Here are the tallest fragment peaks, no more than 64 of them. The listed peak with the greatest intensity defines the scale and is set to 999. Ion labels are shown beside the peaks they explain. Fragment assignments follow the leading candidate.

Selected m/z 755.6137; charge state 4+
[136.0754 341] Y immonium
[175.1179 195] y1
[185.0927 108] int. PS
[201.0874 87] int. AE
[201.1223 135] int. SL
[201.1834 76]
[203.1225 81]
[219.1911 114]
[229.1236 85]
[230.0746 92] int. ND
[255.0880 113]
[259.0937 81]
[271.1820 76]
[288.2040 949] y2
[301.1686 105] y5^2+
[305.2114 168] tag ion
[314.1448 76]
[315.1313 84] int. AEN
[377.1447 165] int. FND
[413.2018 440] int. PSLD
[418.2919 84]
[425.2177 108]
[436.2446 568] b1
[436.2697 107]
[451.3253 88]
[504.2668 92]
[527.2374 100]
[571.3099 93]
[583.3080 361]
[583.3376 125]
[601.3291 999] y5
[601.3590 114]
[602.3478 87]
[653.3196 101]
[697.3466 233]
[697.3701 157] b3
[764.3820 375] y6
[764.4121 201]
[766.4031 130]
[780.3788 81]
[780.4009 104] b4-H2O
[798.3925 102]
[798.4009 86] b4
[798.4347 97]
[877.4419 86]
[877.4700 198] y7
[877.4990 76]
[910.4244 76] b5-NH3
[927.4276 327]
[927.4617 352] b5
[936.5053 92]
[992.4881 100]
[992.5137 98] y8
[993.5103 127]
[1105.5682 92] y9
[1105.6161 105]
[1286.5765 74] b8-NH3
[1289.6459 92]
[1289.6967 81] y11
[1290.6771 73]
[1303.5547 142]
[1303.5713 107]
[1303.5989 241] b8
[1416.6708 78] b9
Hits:
#1 (+304.21)-MFNTEFNDIAENPSLDLYPTDLR (99%)
Elemental formula: C127[13C]7H203N32[15N]O44S
Bond coverage: 14 of 22
Source protein: GST C-terminal domain-containing protein (Ahy_B04g070758, A0A444ZJ26)
Location: 151-173
Precursor neutral mass: 3018.426 Da

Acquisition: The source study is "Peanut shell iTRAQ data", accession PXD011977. Species of origin: Arachis hypogaea. Sample conditions: run type: fraction series; material: shell; extract: high-pH reversed-phase peptide fraction; itraq channels: mixed treatment conditions. For digestion, trypsin was used. Acquisition instrument: TripleTOF 5600.